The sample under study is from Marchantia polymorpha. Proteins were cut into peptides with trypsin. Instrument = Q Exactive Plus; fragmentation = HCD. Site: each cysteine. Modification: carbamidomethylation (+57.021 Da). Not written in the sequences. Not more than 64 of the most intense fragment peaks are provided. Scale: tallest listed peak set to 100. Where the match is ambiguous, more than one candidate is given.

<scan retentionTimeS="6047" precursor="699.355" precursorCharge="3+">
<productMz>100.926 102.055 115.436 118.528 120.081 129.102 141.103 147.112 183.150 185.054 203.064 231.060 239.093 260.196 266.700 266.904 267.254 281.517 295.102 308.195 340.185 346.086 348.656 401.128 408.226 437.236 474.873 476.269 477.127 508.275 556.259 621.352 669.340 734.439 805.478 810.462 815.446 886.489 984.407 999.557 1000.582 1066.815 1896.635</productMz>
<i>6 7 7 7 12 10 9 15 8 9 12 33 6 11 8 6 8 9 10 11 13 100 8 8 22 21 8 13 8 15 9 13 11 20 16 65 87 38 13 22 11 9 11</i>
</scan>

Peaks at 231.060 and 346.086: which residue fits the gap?
It works out to 115.026, which fits aspartate (D) (residue mass 115.027).

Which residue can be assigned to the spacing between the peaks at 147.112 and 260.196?
The difference is 113.084, which corresponds to leucine or isoleucine (L/I), residue mass 113.084.

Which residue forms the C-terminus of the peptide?
K, that is, lysine.

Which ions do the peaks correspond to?
y1 at 147.11, y2 at 260.20, y4 at 476.27, y7 at 815.45, y7++ at 408.23, y8 at 886.49, y9 at 999.56, y15++ at 810.46, b2 at 231.06, b3 at 346.09, b4 at 477.13, y1-H2O at 129.10, a2 at 203.06, PPI internal at 308.20, PIE internal at 340.19, PPIE internal at 437.24, PPIEA internal at 508.28, PLESE internal at 556.26, PLESEI internal at 669.34, E immonium at 102.06

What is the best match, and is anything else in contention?
DDDMPPIEAILAPLESEIK
Confidence: secure, 99%

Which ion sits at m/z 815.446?
You are looking at y7 at m/z 815.446, which corresponds to the last 7 residues (PLESEIK), charge 1+.

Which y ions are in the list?
y1, y2, y4, y7, y8, y9 and y15.

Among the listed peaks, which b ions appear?
b2, b3 and b4.

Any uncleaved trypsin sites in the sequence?
Missed sites: 0.